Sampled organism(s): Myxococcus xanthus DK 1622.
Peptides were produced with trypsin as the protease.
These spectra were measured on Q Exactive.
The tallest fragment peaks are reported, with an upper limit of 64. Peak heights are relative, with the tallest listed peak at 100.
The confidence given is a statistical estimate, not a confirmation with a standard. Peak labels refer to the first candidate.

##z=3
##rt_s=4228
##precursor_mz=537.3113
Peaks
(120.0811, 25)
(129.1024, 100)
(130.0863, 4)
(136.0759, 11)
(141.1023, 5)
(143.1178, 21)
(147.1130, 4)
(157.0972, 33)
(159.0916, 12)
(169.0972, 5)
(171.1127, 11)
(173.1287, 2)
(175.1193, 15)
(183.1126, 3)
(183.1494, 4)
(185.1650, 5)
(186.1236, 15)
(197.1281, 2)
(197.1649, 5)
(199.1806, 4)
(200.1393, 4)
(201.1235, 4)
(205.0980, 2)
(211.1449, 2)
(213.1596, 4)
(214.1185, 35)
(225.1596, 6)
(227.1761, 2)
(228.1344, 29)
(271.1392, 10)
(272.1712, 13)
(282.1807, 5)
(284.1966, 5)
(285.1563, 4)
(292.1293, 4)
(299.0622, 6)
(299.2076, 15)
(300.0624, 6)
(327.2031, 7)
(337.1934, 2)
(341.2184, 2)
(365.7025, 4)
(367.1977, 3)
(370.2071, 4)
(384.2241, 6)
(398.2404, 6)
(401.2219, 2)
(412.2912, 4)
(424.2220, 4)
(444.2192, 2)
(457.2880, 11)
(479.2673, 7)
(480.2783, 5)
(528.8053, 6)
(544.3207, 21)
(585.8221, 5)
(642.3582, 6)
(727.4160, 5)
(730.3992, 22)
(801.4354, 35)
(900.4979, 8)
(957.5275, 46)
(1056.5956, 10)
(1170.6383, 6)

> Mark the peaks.
a2 = 129.1024, int GL-CO = 143.1178, b2 = 157.0972, imm. W = 159.0916, int GL = 171.1127, y1 = 175.1193, a3 = 186.1236, int LL-CO = 199.1806, int LN-CO = 200.1393, b3 = 214.1185, int LL = 227.1761, int LN = 228.1344, int NVG = 271.1392, y2 = 272.1712, int GLL = 284.1966, a4 = 299.2076, b4 = 327.2031, int LLN = 341.2184, y6^2 = 365.7025, int NVGV = 370.2071, int LNVG = 384.2241, int GLLN = 398.2404, y7^2 = 401.2219, y4 = 457.2880, y9^2 = 479.2673, y10^2 = 528.8053, y5 = 544.3207, y11^2 = 585.8221, y12^2 = 642.3582, y14^2 = 727.4160, y6 = 730.3992, y7 = 801.4354, y8 = 900.4979, y9 = 957.5275, y10 = 1056.5956, y11 = 1170.6383

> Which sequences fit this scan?
GVGLLNVGVAWSGKPR, 99%

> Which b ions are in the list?
b2, b3 and b4.

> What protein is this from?
Lipoprotein (MXAN_2270, Q1DA32), residues 119 to 134.

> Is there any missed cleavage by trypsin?
Zero.